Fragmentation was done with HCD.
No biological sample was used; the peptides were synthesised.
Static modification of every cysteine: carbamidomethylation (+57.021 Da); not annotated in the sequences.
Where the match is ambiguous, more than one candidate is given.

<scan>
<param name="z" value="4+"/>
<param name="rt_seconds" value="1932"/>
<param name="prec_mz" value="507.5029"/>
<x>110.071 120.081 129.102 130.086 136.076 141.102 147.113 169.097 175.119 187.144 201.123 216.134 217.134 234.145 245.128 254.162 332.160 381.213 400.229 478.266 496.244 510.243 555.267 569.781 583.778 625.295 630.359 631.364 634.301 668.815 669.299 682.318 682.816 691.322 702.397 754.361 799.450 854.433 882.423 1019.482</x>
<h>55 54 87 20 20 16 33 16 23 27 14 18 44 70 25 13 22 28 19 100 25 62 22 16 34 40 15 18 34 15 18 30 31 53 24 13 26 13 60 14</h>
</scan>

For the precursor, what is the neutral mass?
2025.982 Da, where the mass equals 4 times (m/z − 1.00728).

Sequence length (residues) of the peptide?
The peptide is 17 residues long.

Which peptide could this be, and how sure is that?
- RPWDQAQHFTNPAPFSK - 0.99

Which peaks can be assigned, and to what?
147.113  y1+
234.145  y2+
381.213  y3+
478.266  y4+
254.162  b2+
555.267  b4+
754.361  b6+
882.423  b7+
1019.482  b8+
510.243  b8++
583.778  b9++
634.301  b10++
691.322  b11++
129.102  y1-H2O+
130.086  y1-NH3+
216.134  y2-H2O+
496.244  y9-NH3++
625.295  b10-H2O++
682.318  b11-H2O++
682.816  b11-NH3++
141.102  int. PA-CO
169.097  int. PA
217.134  int. PF-CO
245.128  int. PF
332.160  int. PFS
110.071  imm H
120.081  imm F

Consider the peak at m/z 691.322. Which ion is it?
The ion b11++ gives the peak at m/z 691.322; it corresponds to the first 11 residues (RPWDQAQHFTN), charge 2+.